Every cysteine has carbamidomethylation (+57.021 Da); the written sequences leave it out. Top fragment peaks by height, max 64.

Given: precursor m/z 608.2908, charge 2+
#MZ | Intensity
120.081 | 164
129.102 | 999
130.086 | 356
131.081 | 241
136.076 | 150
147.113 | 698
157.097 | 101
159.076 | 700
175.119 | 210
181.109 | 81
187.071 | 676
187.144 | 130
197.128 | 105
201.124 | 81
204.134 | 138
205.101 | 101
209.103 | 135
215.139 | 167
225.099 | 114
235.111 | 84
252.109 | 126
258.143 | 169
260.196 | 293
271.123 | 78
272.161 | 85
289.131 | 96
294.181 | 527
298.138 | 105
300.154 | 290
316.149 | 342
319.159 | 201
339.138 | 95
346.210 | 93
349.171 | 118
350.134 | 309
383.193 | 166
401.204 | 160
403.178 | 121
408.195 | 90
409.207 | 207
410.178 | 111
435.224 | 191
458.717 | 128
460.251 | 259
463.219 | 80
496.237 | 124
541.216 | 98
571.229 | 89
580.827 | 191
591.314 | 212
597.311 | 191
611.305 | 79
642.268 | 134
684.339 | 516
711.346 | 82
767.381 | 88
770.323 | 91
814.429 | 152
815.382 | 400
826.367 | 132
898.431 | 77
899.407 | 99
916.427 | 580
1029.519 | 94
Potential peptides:
1) DALTMSHNAQK (99%)
PTMs: none
Monoisotopic mass: 1214.5714 Da
Backbone bonds with an ion: 8 of 10
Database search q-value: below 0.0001
Source protein: Transmembrane protein 177 (Tmem177, Q8BPE4)
Location: 141-151
Organism: Mus musculus
Order not shown by the fragments: D1-A2, A9-Q10
Peak labels: 147.11 is y1, 346.21 is y3, 460.25 is y4, 597.31 is y5, 684.34 is y6, 815.38 is y7, 408.20 is y7++, 916.43 is y8, 458.72 is y8++, 1029.52 is y9, 187.07 is b2, 300.15 is b3, 401.20 is b4, 129.10 is y1-H2O, 130.09 is y1-NH3, 258.14 is y2-NH3, 899.41 is y8-NH3, 383.19 is b4-H2O, 159.08 is a2, 272.16 is a3, 187.14 is internal LT-CO, 197.13 is internal LT-H2O, 215.14 is internal LT, 225.10 is internal SH, 252.11 is internal HN, 339.14 is internal SHN, 410.18 is internal SHNA

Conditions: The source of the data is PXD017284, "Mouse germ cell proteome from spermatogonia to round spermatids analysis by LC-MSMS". This sample is of Mus musculus origin. Sample conditions: material: male germ cells; time: round spermatids; fraction: fraction 1. Digestion: trypsin. How were the spectra acquired? On Q Exactive HF, using HCD.